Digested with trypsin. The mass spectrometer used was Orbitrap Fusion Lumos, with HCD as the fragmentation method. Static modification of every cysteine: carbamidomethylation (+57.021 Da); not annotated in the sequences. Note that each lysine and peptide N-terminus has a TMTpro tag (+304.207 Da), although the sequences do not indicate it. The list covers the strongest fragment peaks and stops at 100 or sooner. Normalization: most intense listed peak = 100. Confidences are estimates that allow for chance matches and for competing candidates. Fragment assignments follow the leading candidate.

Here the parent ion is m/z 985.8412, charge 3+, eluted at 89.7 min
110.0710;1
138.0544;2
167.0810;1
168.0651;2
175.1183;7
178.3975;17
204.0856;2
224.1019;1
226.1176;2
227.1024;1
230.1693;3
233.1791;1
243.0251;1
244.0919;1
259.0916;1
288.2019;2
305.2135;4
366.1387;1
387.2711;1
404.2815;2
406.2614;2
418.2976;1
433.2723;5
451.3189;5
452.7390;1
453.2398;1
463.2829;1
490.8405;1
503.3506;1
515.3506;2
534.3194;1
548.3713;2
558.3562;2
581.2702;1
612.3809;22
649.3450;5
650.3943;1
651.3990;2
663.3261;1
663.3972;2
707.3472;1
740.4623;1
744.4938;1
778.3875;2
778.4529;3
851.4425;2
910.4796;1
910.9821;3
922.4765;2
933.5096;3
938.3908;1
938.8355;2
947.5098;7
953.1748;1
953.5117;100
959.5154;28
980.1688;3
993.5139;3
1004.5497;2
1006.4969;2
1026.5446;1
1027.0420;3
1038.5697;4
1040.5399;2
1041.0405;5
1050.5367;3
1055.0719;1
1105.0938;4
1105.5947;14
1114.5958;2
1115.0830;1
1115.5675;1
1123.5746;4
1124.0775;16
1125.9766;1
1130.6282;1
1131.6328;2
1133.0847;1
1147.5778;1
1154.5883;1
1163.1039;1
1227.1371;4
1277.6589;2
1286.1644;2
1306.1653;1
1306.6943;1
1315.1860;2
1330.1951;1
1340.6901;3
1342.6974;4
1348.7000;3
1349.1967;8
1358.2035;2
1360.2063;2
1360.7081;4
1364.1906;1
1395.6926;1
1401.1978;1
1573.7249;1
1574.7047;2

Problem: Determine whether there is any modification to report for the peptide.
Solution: Yes. On the peptide: phosphorylation on S19.

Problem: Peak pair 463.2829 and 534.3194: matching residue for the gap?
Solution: Measured gap 71.0365 versus residue mass 71.0371: a match to alanine (A).

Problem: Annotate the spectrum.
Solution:
y1 +R: 175.1183
y2 +L: 288.2019
y3 +V: 387.2711
y6 +PGA: 612.3809
b1 +T: 406.2614
b2 +G: 463.2829
b3 +A: 534.3194
b4 +D: 649.3450
b6 +TT: 851.4425
b7 +A: 922.4765
b8 +A: 993.5139
b9 +G: 1050.5367
b10 +P: 1147.5778
b15++: 910.4796
b17++ +PY: 1040.5399
y8-H3PO4: 778.4529
y10-H3PO4: 1038.5697
y21-H3PO4++: 1105.0938
b19-H3PO4++: 1123.5746
parent-H3PO4+++: 953.1748
parent-NH3+++: 980.1688
whole tag: 305.2135
b17++ 13C: 1041.0405

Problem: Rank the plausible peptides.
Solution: TGADTTAAGPLFQQRPYPS[Phospho]PGAVLR
Estimated confidence: 99%

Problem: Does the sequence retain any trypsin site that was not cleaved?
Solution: No.

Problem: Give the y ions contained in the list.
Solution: y1, y2, y3 and y6.

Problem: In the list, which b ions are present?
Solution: b1, b2, b3, b4, b6, b7, b8, b9, b10, b15 and b17.